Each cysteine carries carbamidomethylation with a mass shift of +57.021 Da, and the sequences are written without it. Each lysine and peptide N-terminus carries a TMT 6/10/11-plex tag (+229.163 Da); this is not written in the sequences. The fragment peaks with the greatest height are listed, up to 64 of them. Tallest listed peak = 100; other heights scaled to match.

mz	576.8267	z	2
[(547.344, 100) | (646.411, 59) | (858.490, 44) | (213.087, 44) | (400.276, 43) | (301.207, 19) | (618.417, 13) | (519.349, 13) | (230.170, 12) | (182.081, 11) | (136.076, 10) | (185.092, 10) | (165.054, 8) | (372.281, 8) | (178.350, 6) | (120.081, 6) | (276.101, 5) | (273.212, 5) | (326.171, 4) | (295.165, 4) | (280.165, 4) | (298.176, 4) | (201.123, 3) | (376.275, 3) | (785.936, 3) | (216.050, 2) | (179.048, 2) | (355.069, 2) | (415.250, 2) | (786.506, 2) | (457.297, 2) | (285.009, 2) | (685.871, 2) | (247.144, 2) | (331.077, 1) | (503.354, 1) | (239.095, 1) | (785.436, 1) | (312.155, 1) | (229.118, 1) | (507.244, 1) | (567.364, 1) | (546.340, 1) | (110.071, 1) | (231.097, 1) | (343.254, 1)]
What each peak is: 182.081 y1; 295.165 y2; 507.244 y4; 301.207 b1; 400.276 b2; 547.344 b3; 646.411 b4; 858.490 b6; 273.212 a1; 372.281 a2; 519.349 a3; 618.417 a4; 185.092 internal PD-CO; 201.123 internal DI-CO; 213.087 internal PD; 229.118 internal DI; 247.144 internal VF; 312.155 internal VPD; 326.171 internal PDI; 120.081 imm F; 136.076 imm Y; 230.170 cleaved tag
Putative peptide: AVFVPDIY
ID confidence: very strong
Modifications: only the fixed ones
Mass error: -3.6 ppm

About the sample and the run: Species in the dataset: Homo sapiens and Mus musculus. The sample: material: patient-derived xenograft tumor; clinical group: ER-positive breast cancer; fraction: 04. Enzyme: trypsin. Acquisition details: instrument LTQ Orbitrap, fragmentation HCD.